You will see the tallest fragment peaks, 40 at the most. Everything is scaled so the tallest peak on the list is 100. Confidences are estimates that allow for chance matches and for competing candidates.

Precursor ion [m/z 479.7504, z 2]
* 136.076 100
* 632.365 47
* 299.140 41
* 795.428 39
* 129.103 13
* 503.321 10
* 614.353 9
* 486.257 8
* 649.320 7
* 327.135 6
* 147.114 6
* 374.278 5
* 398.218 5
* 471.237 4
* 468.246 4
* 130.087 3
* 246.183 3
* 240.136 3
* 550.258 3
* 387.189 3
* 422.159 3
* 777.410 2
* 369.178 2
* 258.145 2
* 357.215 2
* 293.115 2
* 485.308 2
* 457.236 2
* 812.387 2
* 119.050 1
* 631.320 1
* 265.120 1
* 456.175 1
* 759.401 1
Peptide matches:
1. YYEEKVK: almost certain, 99%
Elemental formula: C45H67N9O14 | Mass error: +5.7 ppm | Intensity explained: 94% | Bonds covered: 6 of 6 | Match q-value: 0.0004 | Order not shown by the fragments: none
Ion assignments: 129.10 = y1-H2O | 130.09 = y1-NH3 | 136.08 = immonium Y | 147.11 = y1 | 240.14 = int(EK-H2O) | 246.18 = y2 | 258.15 = int(EK) | 265.12 = int(YE-CO) | 293.12 = int(YE) | 299.14 = a2 | 327.14 = b2 | 357.22 = int(EKV) | 369.18 = int(EEK-H2O) | 374.28 = y3 | 387.19 = int(EEK) | 398.22 = y6(2+) | 422.16 = int(YEE) | 456.18 = b3 | 471.24 = p-NH3(2+) | 485.31 = y4-H2O | 486.26 = int(EEKV) | 503.32 = y4 | 614.35 = y5-H2O | 632.37 = y5 | 777.41 = y6-H2O | 795.43 = y6 | 812.39 = b6

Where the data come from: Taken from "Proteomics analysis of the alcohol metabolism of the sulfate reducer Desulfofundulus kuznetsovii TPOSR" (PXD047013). Species: Desulfofundulus sp. TPOSR. Sample details: strain: TPOSR (DSM 110707); genome: GCF_011393055.1; material: cells; treatment: methanol (20 mM) as electron donor; time: mid-exponential phase. The proteins underwent trypsin digestion. Instrument = Orbitrap Exploris 480; fragmentation = HCD.